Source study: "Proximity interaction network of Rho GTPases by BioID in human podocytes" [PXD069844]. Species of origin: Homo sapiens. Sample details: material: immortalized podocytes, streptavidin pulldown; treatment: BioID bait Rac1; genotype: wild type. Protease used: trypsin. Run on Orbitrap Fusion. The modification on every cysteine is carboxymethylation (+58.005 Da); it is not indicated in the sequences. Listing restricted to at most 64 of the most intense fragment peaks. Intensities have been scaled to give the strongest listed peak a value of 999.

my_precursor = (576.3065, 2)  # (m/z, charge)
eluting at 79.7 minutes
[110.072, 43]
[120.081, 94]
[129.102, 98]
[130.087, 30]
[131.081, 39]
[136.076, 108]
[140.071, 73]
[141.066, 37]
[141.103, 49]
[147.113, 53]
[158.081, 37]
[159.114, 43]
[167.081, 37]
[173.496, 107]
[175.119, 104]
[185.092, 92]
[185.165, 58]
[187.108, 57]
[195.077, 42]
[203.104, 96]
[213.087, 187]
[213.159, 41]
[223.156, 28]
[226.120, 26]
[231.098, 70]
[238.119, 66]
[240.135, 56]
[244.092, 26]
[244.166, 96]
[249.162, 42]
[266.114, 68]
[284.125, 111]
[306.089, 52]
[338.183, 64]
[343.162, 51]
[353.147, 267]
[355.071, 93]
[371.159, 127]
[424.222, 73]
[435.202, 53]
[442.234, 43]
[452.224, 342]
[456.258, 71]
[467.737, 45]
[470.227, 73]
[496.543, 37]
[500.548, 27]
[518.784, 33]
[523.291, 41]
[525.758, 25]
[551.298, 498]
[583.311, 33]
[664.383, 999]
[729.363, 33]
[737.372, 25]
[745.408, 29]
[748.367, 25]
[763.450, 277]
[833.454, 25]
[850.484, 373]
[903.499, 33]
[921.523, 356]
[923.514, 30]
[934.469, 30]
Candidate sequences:
  ETASVLVNYR, 0.99
PTMs: none
Error: +0.2 ppm
Matched intensity: 65%
Protein: Intersectin-2 (ITSN2, Q9NZM3)
Position in protein: 754-763
Organism: Homo sapiens
Precursor neutral mass: 1150.598 Da
Labelled peaks: imm Y = 136.076 | internal SV-CO = 159.114 | y1 = 175.119 | internal VL-CO = 185.165 | internal SV = 187.108 | a2 = 203.104 | b2-H2O = 213.087 | internal VL = 213.159 | b2 = 231.098 | b3-H2O = 284.125 | y2 = 338.183 | b4-H2O = 371.159 | y3-NH3 = 435.202 | y3 = 452.224 | b5-H2O = 470.227 | y4 = 551.298 | b6-H2O = 583.311 | y5 = 664.383 | y6 = 763.450 | y7-NH3 = 833.454 | y7 = 850.484 | y8-H2O = 903.499 | y8 = 921.523